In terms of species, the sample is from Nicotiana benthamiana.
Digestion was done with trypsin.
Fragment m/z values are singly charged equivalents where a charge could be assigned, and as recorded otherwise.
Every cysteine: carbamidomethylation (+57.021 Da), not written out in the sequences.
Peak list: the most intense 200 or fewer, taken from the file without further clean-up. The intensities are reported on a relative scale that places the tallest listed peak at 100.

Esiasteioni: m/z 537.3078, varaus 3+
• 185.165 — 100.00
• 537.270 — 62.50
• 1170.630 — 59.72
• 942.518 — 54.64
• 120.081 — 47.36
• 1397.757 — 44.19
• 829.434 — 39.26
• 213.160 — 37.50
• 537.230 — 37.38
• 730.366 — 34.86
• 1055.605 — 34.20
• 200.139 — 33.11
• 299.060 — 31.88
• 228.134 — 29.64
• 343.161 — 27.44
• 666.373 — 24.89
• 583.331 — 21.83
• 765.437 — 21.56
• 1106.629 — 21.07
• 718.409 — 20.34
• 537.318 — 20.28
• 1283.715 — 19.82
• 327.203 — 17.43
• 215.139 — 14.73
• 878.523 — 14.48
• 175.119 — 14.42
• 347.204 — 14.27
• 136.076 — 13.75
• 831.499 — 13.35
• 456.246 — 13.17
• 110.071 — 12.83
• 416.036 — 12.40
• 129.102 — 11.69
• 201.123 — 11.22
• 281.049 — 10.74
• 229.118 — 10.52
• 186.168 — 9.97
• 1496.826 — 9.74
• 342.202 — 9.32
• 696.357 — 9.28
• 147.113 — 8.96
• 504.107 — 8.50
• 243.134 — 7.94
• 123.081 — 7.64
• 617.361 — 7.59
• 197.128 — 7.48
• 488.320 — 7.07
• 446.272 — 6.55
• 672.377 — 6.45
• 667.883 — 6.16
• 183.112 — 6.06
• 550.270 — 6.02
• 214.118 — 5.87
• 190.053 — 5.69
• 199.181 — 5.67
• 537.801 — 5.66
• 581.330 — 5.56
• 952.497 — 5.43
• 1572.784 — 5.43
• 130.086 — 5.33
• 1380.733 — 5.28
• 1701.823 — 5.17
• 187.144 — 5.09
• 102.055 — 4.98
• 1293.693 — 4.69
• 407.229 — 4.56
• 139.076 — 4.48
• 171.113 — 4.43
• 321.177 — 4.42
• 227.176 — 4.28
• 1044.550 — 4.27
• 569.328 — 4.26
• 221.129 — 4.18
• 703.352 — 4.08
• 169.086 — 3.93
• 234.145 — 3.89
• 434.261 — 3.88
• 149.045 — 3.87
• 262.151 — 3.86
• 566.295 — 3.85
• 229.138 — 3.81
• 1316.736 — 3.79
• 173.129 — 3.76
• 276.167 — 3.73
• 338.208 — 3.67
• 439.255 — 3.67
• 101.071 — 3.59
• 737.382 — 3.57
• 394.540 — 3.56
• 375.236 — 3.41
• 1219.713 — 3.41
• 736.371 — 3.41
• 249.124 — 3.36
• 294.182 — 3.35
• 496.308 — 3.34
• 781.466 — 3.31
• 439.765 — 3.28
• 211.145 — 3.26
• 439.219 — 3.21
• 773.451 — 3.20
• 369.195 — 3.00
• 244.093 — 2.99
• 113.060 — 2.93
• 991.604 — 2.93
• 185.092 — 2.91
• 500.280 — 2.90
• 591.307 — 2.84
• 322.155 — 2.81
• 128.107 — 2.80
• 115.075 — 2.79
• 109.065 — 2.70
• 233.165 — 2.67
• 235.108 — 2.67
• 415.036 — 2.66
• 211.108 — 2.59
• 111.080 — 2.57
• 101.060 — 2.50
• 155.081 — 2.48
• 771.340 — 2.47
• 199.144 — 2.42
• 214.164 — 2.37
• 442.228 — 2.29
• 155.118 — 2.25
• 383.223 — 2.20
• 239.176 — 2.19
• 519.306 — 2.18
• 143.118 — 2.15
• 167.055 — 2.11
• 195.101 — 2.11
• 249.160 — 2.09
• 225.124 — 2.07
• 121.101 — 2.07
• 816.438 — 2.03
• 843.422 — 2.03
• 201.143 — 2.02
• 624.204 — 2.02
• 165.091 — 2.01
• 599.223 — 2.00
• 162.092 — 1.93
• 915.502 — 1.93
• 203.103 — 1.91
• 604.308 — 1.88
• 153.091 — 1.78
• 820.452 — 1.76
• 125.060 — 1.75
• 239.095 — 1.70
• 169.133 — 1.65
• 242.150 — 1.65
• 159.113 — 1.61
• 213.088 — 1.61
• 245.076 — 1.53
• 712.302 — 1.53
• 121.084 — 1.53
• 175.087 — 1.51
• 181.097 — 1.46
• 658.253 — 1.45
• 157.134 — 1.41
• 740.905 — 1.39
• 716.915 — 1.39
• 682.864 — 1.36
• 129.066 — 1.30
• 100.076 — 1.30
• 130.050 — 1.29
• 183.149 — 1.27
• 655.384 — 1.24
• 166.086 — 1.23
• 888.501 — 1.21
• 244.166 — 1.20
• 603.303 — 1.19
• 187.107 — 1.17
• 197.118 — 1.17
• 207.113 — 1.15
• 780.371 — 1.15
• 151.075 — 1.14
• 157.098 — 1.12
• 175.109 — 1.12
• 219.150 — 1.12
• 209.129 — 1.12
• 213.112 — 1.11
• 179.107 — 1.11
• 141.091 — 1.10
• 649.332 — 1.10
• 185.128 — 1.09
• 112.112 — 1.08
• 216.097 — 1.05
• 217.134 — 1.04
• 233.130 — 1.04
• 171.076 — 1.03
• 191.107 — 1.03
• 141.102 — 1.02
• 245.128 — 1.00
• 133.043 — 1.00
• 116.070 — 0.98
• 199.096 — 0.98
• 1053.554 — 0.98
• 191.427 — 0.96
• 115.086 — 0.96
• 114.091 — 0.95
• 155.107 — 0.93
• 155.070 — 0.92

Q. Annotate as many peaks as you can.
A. 175.119 [y1], 276.167 [y2], 347.204 [y3], 446.272 [y4], 583.331 [y5], 730.366 [y6], 829.434 [y7], 942.518 [y8], 1055.605 [y9], 1170.630 [y10], 1283.715 [y11], 1397.757 [y12], 1496.826 [y13], 213.160 [b2], 327.203 [b3], 667.883 [b12++], 718.409 [b13++], 765.437 [y7-CH4SO], 878.523 [y8-CH4SO], 991.604 [y9-CH4SO], 1106.629 [y10-CH4SO], 1219.713 [y11-CH4SO], 1380.733 [y12-NH3], 1316.736 [b12-H2O], 185.165 [a2], 143.118 [internal-VA-CO], 171.113 [internal-VA], 199.181 [internal-IL-CO], 200.139 [internal-NL-CO], 201.123 [internal-LD-CO], 214.118 [internal-VN], 227.176 [internal-IL], 228.134 [internal-NL], 229.118 [internal-LD], 342.202 [internal-LDI], 343.161 [internal-NLD], 442.228 [internal-VNLD], 456.246 [internal-NLDI], 110.071 [imm. H], 186.168 [a2 13C], 201.143 [internal-NL-CO 13C], 214.164 [b2 13C], 229.138 [internal-NL 13C]

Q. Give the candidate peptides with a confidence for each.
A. LVNLDILVM[Oxidation]HVATR - high

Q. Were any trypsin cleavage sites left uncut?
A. Missed cleavages: none.

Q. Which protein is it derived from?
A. WPP domain-interacting tail-anchored protein 1 isoform X1 (LOC104244857, A0A1U7Y3F6, Nicotiana sylvestris), residues 73 to 86 (not unique: other genes encoding it, 2).

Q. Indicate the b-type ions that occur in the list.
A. b2, b3, b12 and b13.

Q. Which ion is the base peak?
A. m/z 185.165 represents a2, namely the first 2 residues (LV), charge 1+, minus CO.